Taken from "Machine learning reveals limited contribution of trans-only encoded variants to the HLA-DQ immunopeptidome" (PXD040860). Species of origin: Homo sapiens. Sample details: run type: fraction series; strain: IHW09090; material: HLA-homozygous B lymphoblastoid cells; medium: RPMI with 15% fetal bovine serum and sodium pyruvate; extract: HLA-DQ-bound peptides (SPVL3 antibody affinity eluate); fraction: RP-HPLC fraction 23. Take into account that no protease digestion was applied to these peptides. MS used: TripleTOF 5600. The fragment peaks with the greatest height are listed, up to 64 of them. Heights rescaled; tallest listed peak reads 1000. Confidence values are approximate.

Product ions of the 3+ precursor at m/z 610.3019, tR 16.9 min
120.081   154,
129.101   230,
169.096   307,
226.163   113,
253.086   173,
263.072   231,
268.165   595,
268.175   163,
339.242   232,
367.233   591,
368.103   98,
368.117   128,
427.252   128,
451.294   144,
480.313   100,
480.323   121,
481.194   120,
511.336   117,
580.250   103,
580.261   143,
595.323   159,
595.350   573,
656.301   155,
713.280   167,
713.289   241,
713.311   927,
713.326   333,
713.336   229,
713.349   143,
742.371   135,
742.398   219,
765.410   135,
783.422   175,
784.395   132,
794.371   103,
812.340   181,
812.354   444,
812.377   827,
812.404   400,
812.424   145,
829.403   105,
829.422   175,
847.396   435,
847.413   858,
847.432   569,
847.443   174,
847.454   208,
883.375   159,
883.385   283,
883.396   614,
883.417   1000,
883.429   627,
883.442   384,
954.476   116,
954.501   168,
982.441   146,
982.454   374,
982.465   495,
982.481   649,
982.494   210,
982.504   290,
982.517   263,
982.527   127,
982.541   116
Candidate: VAPKGDEEGVPAVVIDM[Oxidation]S
Chance of being right: 90%
Chemical formula: C78H129N19O29S | Theoretical neutral mass: 1827.8924 Da | Error: -4.7 ppm | Share of listed intensity explained: 20% | Backbone bonds with an ion: 7 of 17 | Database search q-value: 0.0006 | Protein match: Plastin-2 (LCP1, P13796) | Protein positions: 306-323 | Taxon: Homo sapiens
Peak assignments:
y2 +M[Oxidation]S	253.09
y3 +D	368.12
y4 +I	481.19
y5 +V	580.26
y8 +PAV	847.43
b3 +VAP	268.17
b9	883.42
b10 +V	982.48
y8-CH4SO	783.42
y8-H2O	829.40